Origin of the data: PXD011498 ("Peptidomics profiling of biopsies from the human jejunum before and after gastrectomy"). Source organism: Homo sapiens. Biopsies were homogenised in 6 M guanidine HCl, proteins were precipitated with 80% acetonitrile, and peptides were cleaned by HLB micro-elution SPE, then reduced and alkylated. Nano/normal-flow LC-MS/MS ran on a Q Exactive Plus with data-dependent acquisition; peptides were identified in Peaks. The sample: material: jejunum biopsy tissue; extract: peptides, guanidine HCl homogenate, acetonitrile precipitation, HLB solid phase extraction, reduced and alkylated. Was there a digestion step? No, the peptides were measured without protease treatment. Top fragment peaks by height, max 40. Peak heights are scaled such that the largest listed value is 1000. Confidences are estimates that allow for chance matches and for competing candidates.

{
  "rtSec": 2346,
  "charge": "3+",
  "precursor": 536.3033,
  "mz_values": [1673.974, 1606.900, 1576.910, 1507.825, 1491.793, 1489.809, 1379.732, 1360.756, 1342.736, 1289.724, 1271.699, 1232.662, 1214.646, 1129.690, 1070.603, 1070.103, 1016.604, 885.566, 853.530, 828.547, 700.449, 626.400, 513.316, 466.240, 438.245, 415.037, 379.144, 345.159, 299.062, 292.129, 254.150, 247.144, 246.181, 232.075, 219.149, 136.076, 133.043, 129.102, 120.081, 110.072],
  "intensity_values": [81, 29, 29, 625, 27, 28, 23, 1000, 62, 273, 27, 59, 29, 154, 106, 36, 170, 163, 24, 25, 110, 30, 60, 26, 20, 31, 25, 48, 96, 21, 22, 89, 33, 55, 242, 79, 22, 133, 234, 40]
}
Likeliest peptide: VFAC[+57.0215]LMGKGLNRIK
How sure: very high, 99%
Mods: carbamidomethylation on C4 | Elemental formula: C71H123N21O17S2 | Monoisotopic mass: 1605.8847 Da | Mass error: +2.1 ppm | Share of listed intensity explained: 80% | Bonds covered: 8 of 13 | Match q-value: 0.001 | Species: Homo sapiens | Precursor neutral mass: 1605.888 Da | Stretches of unproven order: G9-K14
Interpreted peaks: Imm-F 120.081, y1-H2O 129.102, Imm-C(cam) 133.043, a2 219.149, int(AC[+57.0215]) 232.075, b2 247.144, int(AC[+57.0215]L) 345.159, int(FAC[+57.0215]) 379.144, y4-NH3 513.316, y5-NH3 626.400, y6 700.449, y7 828.547, y8 885.566, y9 1016.604, y10 1129.690, y11 1289.724, y12 1360.756, y13 1507.825, precursor 1606.900